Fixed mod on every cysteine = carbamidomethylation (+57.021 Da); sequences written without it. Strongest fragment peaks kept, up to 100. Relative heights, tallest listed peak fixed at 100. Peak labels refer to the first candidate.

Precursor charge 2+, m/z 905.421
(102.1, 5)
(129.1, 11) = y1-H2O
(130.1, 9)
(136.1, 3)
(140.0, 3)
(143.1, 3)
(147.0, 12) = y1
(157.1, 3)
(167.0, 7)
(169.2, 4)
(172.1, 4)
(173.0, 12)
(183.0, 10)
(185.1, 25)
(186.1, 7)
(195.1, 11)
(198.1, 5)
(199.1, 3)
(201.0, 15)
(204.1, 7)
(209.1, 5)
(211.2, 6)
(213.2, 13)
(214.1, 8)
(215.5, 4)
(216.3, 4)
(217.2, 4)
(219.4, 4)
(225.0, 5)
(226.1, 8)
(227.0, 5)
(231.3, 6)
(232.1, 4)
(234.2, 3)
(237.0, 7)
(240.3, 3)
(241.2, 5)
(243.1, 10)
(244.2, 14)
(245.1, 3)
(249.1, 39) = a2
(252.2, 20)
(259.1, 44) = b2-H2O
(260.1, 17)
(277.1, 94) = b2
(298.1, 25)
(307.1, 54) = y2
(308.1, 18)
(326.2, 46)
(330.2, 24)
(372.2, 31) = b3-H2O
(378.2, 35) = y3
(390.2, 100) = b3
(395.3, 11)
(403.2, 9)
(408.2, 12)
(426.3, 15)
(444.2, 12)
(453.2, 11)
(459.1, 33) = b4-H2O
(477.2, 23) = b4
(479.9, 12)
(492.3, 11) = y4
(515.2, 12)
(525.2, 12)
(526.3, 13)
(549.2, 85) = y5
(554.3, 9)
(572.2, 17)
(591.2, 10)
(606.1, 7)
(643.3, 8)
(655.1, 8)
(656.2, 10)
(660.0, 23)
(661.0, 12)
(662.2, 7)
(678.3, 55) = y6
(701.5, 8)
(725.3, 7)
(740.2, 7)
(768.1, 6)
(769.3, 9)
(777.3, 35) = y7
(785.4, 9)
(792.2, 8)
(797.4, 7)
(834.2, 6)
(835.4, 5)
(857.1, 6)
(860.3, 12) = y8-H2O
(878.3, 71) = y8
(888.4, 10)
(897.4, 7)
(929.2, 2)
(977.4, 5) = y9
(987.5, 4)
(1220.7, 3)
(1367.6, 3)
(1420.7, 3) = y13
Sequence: M(+15.99)ELSLENVTVEGNACK - high
Modifications: oxidation on M1
Chemical formula: C73H124N20O29S2
Bonds covered: 12 of 15
Neutral mass: 1808.827 Da
Stretches of unproven order: M1-E2, L5-N7

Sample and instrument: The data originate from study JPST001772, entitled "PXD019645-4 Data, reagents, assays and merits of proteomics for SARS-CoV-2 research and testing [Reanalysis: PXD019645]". Digestion enzyme: trypsin. The mass spectrometer used for acquisition was Orbitrap Fusion Lumos. Fragment m/z values are accurate only to about 0.5.